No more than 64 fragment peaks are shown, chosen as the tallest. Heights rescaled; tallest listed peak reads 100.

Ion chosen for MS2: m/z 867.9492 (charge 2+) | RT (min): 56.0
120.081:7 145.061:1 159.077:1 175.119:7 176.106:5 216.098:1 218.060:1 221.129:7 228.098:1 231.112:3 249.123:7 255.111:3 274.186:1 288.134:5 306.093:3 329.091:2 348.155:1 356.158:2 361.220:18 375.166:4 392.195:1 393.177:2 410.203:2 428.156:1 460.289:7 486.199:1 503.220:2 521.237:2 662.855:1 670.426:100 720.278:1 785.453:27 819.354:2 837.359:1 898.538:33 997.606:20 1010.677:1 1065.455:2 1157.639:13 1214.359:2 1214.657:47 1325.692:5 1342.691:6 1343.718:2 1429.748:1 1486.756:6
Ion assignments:
175.119 y1
274.186 y2
361.220 y3
460.289 y4
670.426 y6
785.453 y7
898.538 y8
997.606 y9
1157.639 y10
1214.657 y11
1429.748 y13
1486.756 y14
249.123 b2
393.177 b4
521.237 b5
837.359 b8
1325.692 y12-NH3
662.855 y12-H2O 2+
231.112 b2-H2O
288.134 b3-H2O
375.166 b4-H2O
503.220 b5-H2O
720.278 b7-H2O
819.354 b8-H2O
221.129 a2
145.061 internal-GS
159.077 internal-TG
216.098 internal-SQ
218.060 internal-GC(+57.02)
120.081 imm. F
Assignment: FTGSQGC(+57.02)VLDPIVSVR (0.99)
Elemental formula: C75H123N21O24S | Calculated monoisotopic mass: 1733.8771 Da | Error: +3.9 ppm | Cleavages seen: 13 of 15 | Organism: Brucella abortus | Neutral mass: 1733.884 Da | Order taken from the database: F1-T2, P11-I12

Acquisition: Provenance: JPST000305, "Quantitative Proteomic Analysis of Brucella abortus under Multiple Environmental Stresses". Species: Brucella abortus. Conditions of this sample: strain: 104-M; material: cells. The enzyme used for digestion was trypsin. Run on Q Exactive.